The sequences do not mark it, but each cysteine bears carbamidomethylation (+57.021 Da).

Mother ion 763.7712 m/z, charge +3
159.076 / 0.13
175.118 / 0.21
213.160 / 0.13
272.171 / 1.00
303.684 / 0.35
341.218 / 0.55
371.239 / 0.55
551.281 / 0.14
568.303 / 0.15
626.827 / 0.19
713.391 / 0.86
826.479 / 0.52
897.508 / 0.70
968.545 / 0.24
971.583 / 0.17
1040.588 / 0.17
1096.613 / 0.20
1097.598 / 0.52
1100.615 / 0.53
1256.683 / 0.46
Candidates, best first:
* SGPLNVLVVGGSLGAAALNEVVPR (prob. 0.90)
Formula: C101H173N29O31
Calculated monoisotopic mass: 2288.2852 Da
Precursor error: +2.9 ppm
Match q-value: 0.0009
Neutral mass: 2288.292 Da
Fragment matches: {"272.17": "y2+", "713.39": "y6+", "897.51": "y8+", "371.24": "y3+", "826.48": "y7+", "968.55": "y9+", "175.12": "y1+", "1096.61": "y11+", "568.30": "b6+", "551.28": "b6-NH3+", "213.16": "internal VL"}

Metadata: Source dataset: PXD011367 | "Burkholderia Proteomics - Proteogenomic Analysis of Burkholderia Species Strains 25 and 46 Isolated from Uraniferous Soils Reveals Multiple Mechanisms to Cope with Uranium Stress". Organism: Burkholderia sp. H5.7(2011). Sample details: strain: SRS-46; genome: SAMN08567954; material: cells; treatment: uranyl nitrate; dose: 1000 µM uranium; time: 1 day; medium: 4 M medium with 0.04% yeast extract. The peptides result from digestion with trypsin. Acquisition instrument: Q Exactive.